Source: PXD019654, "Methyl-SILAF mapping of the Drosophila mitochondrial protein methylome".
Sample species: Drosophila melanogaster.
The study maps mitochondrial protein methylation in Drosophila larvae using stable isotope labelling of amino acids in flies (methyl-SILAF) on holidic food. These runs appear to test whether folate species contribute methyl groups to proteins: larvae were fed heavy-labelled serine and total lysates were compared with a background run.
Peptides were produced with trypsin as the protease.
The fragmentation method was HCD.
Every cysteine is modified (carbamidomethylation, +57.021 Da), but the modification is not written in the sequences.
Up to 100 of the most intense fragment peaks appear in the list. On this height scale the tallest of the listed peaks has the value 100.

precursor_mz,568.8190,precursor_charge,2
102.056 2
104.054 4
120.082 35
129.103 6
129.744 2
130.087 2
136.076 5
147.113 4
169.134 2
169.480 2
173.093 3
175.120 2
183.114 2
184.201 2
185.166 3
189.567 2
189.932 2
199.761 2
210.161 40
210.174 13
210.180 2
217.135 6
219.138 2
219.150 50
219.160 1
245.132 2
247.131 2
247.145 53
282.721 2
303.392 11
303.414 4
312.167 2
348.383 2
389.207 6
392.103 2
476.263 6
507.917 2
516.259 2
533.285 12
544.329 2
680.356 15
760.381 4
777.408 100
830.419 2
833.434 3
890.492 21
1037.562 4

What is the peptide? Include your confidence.
VFLPFGFGPR
Confidence in the match: confident

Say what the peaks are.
{"immonium F": 120.082, "y1": 175.120, "int. PF-CO": 217.135, "a2": 219.150, "int. PF": 245.132, "b2": 247.145, "y3-NH3": 312.167, "y7²⁺": 389.207, "y4": 476.263, "y5-NH3": 516.259, "y5": 533.285, "y6": 680.356, "y7-NH3": 760.381, "y7": 777.408, "y8": 890.492, "y9": 1037.562}